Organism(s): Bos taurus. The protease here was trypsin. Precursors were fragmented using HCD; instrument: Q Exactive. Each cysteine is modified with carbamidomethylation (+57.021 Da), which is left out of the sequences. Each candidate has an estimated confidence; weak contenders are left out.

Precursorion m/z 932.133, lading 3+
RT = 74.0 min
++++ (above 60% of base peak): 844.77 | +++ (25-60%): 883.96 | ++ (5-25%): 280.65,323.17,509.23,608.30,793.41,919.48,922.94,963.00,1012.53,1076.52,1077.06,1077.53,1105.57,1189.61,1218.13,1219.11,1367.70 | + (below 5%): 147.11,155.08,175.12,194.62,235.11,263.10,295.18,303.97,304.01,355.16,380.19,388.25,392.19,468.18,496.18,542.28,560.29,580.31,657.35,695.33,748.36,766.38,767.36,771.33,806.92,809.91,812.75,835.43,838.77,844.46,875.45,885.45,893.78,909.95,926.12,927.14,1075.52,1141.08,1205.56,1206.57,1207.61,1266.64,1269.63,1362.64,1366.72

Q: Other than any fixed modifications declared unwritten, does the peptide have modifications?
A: No, none.

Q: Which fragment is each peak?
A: y1 (175.12), y3 (388.25), y3(2+) (194.62), y5 (560.29), y5(2+) (280.65), y16(2+) (806.92), y17(2+) (835.43), y18(2+) (883.96), y19(2+) (919.48), y20(2+) (963.00), y21(2+) (1012.53), y22(2+) (1077.06), y23(2+) (1105.57), y24(2+) (1141.08), y25(2+) (1189.61), y26(2+) (1218.13), y27(2+) (1266.64), y27(3+) (844.77), b2 (263.10), b8 (771.33), y5-18 (542.28), y18-17(2+) (875.45), a2 (235.11), precursor-18(3+) (926.12), internal-PG (155.08), internal-PGPA (323.17), internal-PAGE (355.16), internal-PGPAG (380.19), internal-PGPAGE (509.23)

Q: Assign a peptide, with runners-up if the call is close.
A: DFPGPAGEVSAPGPGVVSTAVVQDGDGRR
ID confidence: 99%